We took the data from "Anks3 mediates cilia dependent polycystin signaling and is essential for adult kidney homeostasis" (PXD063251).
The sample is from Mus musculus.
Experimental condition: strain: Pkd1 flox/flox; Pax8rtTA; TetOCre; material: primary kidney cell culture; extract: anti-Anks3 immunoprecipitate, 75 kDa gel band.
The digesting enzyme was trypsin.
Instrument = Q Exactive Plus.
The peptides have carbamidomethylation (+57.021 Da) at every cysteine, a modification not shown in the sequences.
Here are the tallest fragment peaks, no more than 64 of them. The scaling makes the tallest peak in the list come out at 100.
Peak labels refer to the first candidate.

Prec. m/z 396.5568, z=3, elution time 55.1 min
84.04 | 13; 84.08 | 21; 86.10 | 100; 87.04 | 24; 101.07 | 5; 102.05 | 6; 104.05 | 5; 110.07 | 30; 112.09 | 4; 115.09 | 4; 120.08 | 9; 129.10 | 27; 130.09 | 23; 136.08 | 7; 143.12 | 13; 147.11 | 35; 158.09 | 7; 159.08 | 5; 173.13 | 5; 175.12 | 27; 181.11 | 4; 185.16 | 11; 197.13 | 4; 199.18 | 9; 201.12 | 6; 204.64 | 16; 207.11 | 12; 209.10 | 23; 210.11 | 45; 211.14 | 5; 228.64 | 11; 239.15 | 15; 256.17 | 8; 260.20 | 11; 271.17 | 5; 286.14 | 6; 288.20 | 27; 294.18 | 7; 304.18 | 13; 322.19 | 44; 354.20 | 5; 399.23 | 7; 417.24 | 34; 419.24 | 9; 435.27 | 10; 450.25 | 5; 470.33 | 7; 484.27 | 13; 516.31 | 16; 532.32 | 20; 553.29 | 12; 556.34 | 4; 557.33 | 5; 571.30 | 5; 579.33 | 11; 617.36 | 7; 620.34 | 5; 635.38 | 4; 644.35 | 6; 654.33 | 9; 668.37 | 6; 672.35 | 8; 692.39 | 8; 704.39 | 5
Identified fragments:
mz,ion
175.12,y1
288.20,y2
417.24,y3
516.31,y4
617.36,y5
704.39,y6
256.17,b2
484.27,b4
571.30,b5
672.35,b6
158.09,y1-17
271.17,y2-17
399.23,y3-18
239.15,b2-17
553.29,b5-18
654.33,b6-18
644.35,a6
84.04,imm(E-18)
86.10,imm(L/I)
102.05,imm(E)
104.05,imm(M)
112.09,imm(R-17)
ID: VRPMSTVELR
Est. probability: 99%
Chemical formula: C50H90N16O15S
Theoretical neutral mass: 1186.6492 Da
Error: -0.6 ppm
Share of listed intensity explained: 39%
Backbone bonds with an ion: 7 of 9
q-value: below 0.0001
From protein: Kinesin-like protein KIF12 (Kif12, Q9D2Z8)
Protein positions: 32-41